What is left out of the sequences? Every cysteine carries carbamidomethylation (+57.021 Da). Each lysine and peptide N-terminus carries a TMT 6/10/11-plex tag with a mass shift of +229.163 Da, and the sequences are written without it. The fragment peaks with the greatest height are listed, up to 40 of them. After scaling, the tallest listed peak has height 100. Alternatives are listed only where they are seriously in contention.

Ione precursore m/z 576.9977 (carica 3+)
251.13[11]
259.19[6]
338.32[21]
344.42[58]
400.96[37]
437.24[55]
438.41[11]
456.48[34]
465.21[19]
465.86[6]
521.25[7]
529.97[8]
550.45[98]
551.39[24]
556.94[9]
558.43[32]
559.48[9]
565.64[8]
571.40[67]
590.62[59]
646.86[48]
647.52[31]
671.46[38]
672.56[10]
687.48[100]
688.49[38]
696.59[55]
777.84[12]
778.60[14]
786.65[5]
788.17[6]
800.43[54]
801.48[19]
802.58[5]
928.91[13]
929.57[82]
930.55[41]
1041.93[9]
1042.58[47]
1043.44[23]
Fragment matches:
y2 338.32
y5²⁺ 344.42
y6²⁺ 400.96
y3 437.24
y3 iso1 438.41
b6-H2O²⁺ or y7-H2O²⁺ 456.48
y7²⁺ or b6²⁺ 465.21
y8²⁺ 529.97
y4 550.45
y4 iso1 551.39
b3 558.43
b3 iso1 559.48
precursor-H2O³⁺ 571.40
b8²⁺ 590.62
b9²⁺ 646.86
b4 671.46
b4 iso1 672.56
y5 687.48
y5 iso1 688.49
b10²⁺ 696.59
b11²⁺ 777.84
y6 or b5 800.43
y7 or b6 929.57
b7 1042.58
b7 iso1 1043.44
Proposed peptide: LTNLEELHLVYR 99%
Elemental formula: C76[13C]4H130N19[15N]O22; Theoretical neutral mass: 1727.9773 Da; Precursor error: -3.5 ppm; Backbone bonds with an ion: 8 of 11; Protein match: T-complex-associated-testis-expressed 1 (TCTE1, A0A671UEV4); Observed mass: 1727.971 Da

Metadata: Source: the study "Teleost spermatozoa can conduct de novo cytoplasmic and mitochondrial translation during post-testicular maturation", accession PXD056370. The origin of the sample is Sparus aurata. Digested with trypsin. Fragmentation method: CID. Low-resolution MS/MS; allow 0.5 m/z on fragment masses.